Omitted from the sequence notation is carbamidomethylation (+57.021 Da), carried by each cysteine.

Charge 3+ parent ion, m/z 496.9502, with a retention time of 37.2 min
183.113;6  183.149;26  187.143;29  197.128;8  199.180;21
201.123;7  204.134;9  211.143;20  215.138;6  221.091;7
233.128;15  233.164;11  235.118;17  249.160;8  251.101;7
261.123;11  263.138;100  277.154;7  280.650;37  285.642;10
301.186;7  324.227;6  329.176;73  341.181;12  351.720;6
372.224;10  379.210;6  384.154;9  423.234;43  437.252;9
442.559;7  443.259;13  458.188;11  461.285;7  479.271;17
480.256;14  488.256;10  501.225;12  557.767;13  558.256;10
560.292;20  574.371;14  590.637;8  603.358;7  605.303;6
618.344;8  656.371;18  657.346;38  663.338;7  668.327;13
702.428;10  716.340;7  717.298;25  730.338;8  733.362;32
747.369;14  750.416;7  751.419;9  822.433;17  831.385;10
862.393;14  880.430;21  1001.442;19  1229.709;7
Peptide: HPILLAGMNVAAGPK
Estimated confidence: very likely
Lower-ranked matches: none
Mods: none | Formula: C67H113N19O17S | Mass error: +0.3 ppm | Share of listed intensity explained: 10% | Cleavages seen: 8 of 14 | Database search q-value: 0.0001 | Protein: 2-nitropropane dioxygenase-like protein (CTHT_0038630, G0S8M6)
Assigned peaks:
m/z 301.186: y3 +GPK
m/z 372.224: y4 +A
m/z 443.259: y5 +A
m/z 656.371: y7 +NV
m/z 235.118: b2 +HP
m/z 461.285: b4 +IL
m/z 574.371: b5 +L
m/z 702.428: b7 +AG
m/z 351.720: b7++

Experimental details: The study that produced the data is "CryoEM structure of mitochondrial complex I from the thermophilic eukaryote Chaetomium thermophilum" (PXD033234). The sample was taken from Thermochaetoides thermophila. The sample: material: purified mitochondrial complex I. Protease for the digest: trypsin. Spectra were recorded on Orbitrap Fusion Lumos using HCD fragmentation.